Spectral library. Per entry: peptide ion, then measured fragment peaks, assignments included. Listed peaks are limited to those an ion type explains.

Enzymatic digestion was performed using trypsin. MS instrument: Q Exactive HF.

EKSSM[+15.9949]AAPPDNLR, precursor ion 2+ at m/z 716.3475
175.118 25 y1
240.134 44 b2-H2O
258.144 10 b2
288.205 11 y2
402.246 22 y3
614.321 12 y5
711.377 100 y6
853.451 32 y8
1110.546 23 y11-CH4SO
Certainty: 0.99

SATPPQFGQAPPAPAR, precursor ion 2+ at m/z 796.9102
120.081 25 imm(F)
131.081 12 a2
141.102 7 int. AP-CO
159.076 15 b2
169.097 7 int. AP
175.119 25 y1
186.087 8 int. GQ
195.112 9 int. PP
226.118 34 int. PQ
240.133 25 int. APA
242.113 8 b3-H2O
297.156 9 int. QAP
323.171 23 int. PPQ
343.208 25 y3
373.186 8 int. PQF
470.243 13 int. PPQF
591.325 13 y6-NH3
608.351 100 y6
618.826 13 y12++
629.305 7 int. PQFGQA
655.318 9 int. PPQFGQ
667.353 56 y13++
679.388 36 y7
711.341 7 b7-H2O
807.444 8 y8
864.469 52 y9
1011.534 44 y10
1139.586 9 y11
1140.591 12 y11 M+1
1236.648 34 y12
1237.649 37 y12 M+1
1333.711 15 y13
Certainty: 0.99